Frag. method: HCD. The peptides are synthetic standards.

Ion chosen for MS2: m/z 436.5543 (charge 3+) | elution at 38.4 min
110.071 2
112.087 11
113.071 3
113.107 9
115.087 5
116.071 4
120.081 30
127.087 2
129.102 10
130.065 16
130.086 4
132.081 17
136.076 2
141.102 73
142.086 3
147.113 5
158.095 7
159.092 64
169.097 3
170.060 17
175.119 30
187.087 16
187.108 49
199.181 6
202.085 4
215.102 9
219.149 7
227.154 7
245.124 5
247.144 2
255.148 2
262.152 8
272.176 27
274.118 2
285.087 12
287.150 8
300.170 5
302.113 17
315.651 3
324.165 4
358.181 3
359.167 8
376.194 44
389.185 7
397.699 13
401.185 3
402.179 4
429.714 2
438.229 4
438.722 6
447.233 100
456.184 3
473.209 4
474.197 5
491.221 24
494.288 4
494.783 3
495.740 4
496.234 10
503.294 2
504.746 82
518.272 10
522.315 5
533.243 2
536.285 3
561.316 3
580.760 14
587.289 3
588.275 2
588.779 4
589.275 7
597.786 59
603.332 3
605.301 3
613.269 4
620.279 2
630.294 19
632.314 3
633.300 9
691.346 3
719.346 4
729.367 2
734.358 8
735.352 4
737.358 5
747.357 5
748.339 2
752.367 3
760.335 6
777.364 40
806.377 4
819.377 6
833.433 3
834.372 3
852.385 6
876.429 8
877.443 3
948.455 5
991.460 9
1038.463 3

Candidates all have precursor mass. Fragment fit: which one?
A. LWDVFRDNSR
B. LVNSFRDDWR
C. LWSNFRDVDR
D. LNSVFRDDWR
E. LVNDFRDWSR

A (LWDVFRDNSR).

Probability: 99%
Peak identities: 175.12 (y1), 262.15 (y2), 376.19 (y3), 491.22 (y4), 324.17 (y5++), 397.70 (y6++), 447.23 (y7++), 504.75 (y8++), 597.79 (y9++), 300.17 (b2), 158.10 (y1-NH3), 245.12 (y2-NH3), 358.18 (y3-H2O), 359.17 (y3-NH3), 473.21 (y4-H2O), 474.20 (y4-NH3), 630.29 (y5-NH3), 315.65 (y5-NH3++), 777.36 (y6-NH3), 389.19 (y6-NH3++), 876.43 (y7-NH3), 438.23 (y7-H2O++), 438.72 (y7-NH3++), 991.46 (y8-NH3), 495.74 (y8-H2O++), 496.23 (y8-NH3++), 588.78 (y9-H2O++), 589.28 (y9-NH3++), 272.18 (a2), 187.11 (internal-DV-CO), 215.10 (internal-DV), 219.15 (internal-VF-CO), 247.14 (internal-VF), 274.12 (internal-WD-CO), 302.11 (internal-WD), 401.19 (internal-WDV), 518.27 (internal-DVFR), 533.24 (internal-FRDN), 112.09 (imm. R-NH3), 120.08 (imm. F), 159.09 (imm. W)